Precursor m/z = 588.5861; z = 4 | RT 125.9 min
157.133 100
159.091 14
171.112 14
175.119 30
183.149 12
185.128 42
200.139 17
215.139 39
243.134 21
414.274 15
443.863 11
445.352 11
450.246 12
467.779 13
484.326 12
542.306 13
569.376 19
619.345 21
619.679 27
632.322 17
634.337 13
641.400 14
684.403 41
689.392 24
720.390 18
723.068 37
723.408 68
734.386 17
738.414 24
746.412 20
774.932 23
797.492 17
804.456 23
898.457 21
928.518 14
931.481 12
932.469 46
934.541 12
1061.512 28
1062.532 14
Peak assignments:
- 157.133: a2
- 723.408: y20^3 13C
- 185.128: b2
- 684.403: y6
- 215.139: internal IT
- 723.068: y20^3
- 175.119: y1
- 619.679: y17^3 13C
- 689.392: y19^3
- 774.932: y15^2
- 619.345: y17^3
- 746.412: y14^2
- 569.376: y5
- 797.492: y7
- 928.518: y17^2
- 171.112: internal IG
- 467.779: y8^2
- 934.541: y8
Top hit: AITPLH[Carbamidomethyl]IGTGQGLTHIDLPIAR
Chance of being right: 35%
Measured neutral mass: 2350.315 Da

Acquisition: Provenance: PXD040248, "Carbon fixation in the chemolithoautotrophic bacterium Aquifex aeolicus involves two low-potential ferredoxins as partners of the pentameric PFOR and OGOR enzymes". The sample is from Aquifex aeolicus. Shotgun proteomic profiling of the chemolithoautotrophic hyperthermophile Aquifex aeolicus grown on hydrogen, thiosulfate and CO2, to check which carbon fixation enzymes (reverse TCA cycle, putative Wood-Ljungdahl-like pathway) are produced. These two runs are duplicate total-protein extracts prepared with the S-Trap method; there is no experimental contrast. Conditions of this sample: strain: VF5; material: cells; medium: SME mineral medium with H2/CO2 and thiosulfate; time: late exponential phase; extract: soluble fraction. Protein cleavage by trypsin. These are HCD spectra acquired on Q Exactive.